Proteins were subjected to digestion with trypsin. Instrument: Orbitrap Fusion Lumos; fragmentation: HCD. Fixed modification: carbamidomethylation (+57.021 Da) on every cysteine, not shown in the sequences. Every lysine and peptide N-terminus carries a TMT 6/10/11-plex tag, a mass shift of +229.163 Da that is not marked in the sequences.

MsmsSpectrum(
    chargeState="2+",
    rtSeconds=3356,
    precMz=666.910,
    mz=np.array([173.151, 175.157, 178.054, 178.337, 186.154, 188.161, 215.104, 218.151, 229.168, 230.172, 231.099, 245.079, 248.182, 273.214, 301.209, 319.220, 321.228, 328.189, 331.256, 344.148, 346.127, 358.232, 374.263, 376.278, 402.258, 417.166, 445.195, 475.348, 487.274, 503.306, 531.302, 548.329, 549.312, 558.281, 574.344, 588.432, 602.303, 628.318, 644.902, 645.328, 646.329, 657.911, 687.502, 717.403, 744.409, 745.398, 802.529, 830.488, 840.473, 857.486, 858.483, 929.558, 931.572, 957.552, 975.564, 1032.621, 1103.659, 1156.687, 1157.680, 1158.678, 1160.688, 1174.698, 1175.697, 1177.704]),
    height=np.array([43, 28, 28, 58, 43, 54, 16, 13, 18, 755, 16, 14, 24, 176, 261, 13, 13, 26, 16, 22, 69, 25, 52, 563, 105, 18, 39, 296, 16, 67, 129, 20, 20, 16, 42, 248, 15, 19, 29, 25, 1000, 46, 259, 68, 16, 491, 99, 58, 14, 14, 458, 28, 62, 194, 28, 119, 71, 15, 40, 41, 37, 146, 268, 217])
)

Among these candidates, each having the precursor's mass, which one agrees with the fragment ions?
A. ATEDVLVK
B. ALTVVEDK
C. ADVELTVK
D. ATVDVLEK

Candidate A.

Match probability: 99%
Assignments: 215.104 int DV | 230.172 cleaved tag | 231.099 int TE | 245.079 int ED | 273.214 a1 | 301.209 b1 | 328.189 int DVL | 344.148 int EDV | 346.127 int TED | 374.263 a2 | 376.278 y1 | 402.258 b2 | 445.195 int TEDV | 475.348 y2 | 503.306 a3 | 531.302 b3 | 588.432 y3 | 628.318 b4-H2O | 646.329 b4 | 657.911 p-H2O++ | 687.502 y4 | 717.403 a5 | 745.398 b5 | 802.529 y5 | 830.488 a6 | 840.473 b6-H2O | 858.483 b6 | 929.558 a7 | 931.572 y6 | 957.552 b7 | 1032.621 y7